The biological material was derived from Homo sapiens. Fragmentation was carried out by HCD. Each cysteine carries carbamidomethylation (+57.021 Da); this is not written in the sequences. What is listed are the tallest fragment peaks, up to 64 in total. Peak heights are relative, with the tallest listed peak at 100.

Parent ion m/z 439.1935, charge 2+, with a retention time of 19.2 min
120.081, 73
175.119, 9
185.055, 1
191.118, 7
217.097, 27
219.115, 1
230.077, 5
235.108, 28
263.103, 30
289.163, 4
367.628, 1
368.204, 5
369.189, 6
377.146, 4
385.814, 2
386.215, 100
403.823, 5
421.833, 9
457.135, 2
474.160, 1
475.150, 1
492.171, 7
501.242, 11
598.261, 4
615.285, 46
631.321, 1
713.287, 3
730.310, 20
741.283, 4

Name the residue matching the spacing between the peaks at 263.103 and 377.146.
The residue matching the gap of 114.043 is asparagine (N), residue mass 114.043.

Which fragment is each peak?
175.12: y1 +R; 289.16: y2 +N; 386.22: y3 +P; 501.24: y4 +D; 615.29: y5 +N; 730.31: y6 +D; 263.10: b2 +FD; 377.15: b3 +N; 492.17: b4 +D; 368.20: y3-H2O; 369.19: y3-NH3; 598.26: y5-NH3; 713.29: y6-NH3; 474.16: b4-H2O; 475.15: b4-NH3; 235.11: a2; 230.08: int(DN); 120.08: imm F

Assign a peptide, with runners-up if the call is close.
FDNDPNR - confident

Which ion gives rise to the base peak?
Ion y3 is the peak at m/z 386.215: the last 3 residues (PNR), charge 1+.